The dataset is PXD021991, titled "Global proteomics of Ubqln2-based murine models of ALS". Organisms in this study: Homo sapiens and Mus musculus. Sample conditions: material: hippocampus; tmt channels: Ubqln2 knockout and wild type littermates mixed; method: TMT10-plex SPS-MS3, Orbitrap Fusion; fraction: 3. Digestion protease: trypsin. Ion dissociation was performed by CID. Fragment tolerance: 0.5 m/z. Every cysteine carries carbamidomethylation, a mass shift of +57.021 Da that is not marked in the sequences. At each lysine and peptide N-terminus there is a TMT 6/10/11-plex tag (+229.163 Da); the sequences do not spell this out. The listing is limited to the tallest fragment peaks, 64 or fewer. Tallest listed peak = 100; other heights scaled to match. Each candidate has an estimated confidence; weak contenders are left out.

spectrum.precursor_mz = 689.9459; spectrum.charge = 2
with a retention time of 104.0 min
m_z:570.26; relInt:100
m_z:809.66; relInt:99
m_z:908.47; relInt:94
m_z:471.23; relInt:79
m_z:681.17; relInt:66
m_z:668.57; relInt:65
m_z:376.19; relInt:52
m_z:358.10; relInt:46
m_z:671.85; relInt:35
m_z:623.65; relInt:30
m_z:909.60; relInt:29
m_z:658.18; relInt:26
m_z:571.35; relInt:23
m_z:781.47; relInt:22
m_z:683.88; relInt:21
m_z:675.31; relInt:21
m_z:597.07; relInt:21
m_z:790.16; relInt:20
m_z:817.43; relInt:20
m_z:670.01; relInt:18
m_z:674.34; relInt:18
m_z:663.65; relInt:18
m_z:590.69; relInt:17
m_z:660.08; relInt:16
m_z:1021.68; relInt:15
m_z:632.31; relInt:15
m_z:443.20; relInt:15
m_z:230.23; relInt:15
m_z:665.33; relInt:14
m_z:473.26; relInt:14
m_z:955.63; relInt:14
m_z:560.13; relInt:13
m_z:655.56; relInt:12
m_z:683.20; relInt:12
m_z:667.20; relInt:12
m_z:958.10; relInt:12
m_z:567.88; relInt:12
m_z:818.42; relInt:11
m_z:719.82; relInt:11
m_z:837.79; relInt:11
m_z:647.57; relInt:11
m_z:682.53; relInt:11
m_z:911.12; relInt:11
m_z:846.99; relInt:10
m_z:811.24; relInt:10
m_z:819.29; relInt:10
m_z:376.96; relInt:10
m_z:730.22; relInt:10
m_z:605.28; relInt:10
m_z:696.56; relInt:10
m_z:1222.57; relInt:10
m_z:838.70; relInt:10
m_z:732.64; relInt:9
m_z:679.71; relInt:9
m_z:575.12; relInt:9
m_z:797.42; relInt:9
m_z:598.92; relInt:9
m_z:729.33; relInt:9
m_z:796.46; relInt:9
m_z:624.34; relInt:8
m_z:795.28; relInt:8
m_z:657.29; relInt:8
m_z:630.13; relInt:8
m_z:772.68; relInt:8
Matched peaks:
ion	m/z
y1	376.19
y2	473.26
y3	570.26
y6	908.47
y7	1021.68
b1	358.10
b2	471.23
a2	443.20
a5	781.47
parent-H2O++	681.17
y3 isotope	571.35
y6 isotope	909.60
Peptide: QLPQLPPK
Estimated probability: 0.99
Elemental formula: C59[13C]8H113N13[15N]2O15
Calculated mass: 1377.8750 Da
Intensity explained: 40%
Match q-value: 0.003
Neutral mass: 1377.877 Da
Residues whose order the peaks leave open: P3-L5